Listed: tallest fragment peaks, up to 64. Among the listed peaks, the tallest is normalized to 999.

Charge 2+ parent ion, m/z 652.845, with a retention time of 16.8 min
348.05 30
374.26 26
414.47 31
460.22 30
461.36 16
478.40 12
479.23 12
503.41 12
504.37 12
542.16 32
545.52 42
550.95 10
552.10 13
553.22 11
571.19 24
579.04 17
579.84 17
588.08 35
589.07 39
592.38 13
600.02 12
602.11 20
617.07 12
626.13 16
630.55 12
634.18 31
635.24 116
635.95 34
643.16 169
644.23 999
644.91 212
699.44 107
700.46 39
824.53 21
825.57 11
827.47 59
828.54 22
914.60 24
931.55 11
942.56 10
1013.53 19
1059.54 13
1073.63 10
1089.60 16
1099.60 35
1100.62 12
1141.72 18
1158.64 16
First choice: QSFDKPVEVQK 0.99
Modified residues: none
Chemical formula: C58H93N15O19
Calculated monoisotopic mass: 1303.6772 Da
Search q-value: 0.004
Organism: Bacillus subtilis
Precursor neutral mass: 1303.675 Da
Order taken from the database: Q1-S2, F3-D4, P6-E8, V9-K11
Assignments: 374.26 is y3, 414.47 is y7 2+, 460.22 is b4-H2O, 545.52 is y9 2+, 588.08 is b5-H2O, 644.23 is parent-H2O 2+, 699.44 is y6, 700.46 is y6 M+1, 827.47 is y7, 828.54 is y7 M+1, 914.60 is b8-NH3

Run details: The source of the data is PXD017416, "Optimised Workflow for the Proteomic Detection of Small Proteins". The sample under study is from Bacillus subtilis subsp. subtilis str. 168. Recorded for this sample: strain: 168 trp+; material: cells (intracellular proteins); extract: Lys-C digest; method: LTQ Orbitrap Elite, CID. Fragmentation: CID. Expect fragment mass errors of up to 0.5 m/z.